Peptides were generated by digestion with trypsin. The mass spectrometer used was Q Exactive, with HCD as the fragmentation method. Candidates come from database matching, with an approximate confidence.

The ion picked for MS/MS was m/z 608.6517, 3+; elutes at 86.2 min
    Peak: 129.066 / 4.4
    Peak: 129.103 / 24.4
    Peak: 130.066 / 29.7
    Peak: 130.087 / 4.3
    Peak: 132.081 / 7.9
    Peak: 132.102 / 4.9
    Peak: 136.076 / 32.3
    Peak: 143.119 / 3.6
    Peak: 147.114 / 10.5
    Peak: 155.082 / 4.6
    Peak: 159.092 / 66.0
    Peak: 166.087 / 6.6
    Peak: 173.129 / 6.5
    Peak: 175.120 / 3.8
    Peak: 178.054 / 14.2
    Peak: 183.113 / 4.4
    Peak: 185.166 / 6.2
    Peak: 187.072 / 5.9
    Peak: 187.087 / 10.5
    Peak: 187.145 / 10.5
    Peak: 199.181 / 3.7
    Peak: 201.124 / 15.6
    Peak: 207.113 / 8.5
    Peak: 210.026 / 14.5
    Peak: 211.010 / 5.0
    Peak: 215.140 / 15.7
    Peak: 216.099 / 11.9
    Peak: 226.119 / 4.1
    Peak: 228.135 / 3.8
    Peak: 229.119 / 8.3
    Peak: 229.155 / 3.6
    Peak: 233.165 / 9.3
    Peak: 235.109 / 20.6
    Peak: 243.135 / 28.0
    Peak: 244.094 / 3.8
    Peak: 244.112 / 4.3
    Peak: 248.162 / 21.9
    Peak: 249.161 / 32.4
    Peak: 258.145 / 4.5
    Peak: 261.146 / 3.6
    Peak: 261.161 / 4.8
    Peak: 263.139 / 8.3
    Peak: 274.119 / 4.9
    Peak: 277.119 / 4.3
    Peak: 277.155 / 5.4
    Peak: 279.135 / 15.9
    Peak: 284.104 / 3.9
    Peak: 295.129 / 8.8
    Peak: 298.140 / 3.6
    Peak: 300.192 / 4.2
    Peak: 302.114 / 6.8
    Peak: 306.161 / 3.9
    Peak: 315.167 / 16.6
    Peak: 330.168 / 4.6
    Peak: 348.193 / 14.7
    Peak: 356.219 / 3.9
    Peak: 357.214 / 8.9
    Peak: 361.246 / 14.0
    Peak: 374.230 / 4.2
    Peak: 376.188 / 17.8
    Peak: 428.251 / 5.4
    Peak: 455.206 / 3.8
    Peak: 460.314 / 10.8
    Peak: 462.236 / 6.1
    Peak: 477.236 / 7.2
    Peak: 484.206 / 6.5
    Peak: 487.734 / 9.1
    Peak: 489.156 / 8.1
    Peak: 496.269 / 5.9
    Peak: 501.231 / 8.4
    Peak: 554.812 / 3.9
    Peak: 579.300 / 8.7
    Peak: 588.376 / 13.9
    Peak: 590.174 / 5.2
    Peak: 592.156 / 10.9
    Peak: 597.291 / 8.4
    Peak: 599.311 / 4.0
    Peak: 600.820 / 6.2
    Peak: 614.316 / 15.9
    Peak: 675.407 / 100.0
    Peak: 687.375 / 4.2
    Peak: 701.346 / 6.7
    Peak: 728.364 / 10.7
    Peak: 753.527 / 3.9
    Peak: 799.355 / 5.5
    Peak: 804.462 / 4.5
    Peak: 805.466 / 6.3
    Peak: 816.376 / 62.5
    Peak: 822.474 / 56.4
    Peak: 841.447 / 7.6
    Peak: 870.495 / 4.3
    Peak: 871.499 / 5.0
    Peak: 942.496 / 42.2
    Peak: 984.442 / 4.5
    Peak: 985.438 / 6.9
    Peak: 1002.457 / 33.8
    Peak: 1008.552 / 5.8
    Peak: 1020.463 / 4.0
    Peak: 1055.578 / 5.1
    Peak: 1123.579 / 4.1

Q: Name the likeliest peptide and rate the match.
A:
1) KEENLSDWFSQVITK (prob. 90%)

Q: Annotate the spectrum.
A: {"y1": 147.114, "y2": 248.162, "y3": 361.246, "y4": 460.314, "y5": 588.376, "y6": 675.407, "y7": 822.474, "y8": 1008.552, "y9": 1123.579, "b2": 258.145, "b4": 501.231, "b5": 614.316, "b6": 701.346, "b7": 816.376, "b8": 1002.457, "y1-H2O": 129.103, "y1-NH3": 130.087, "y7-H2O": 804.462, "y8-NH3^2": 496.269, "b4-NH3": 484.206, "b5-NH3": 597.291, "b7-NH3": 799.355, "b8-H2O": 984.442, "b8-NH3": 985.438, "int LS-CO": 173.129, "int LS-H2O": 183.113, "int IT-CO": 187.145, "int LS": 201.124, "int FS-CO": 207.113, "int IT": 215.140, "int SQ": 216.099, "int NL": 228.135, "int FS": 235.109, "int EN": 244.094, "int DW-CO": 274.119, "int DW": 302.114, "int NLS": 315.167, "int SQVI": 428.251, "int FSQV": 462.236, "immonium W": 159.092}

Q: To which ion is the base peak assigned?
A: The identity of the m/z 675.407 peak is y6: the last 6 residues (SQVITK), charge 1+.

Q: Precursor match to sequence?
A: With a calculated m/z of 608.6440, the error comes to +12.7 ppm.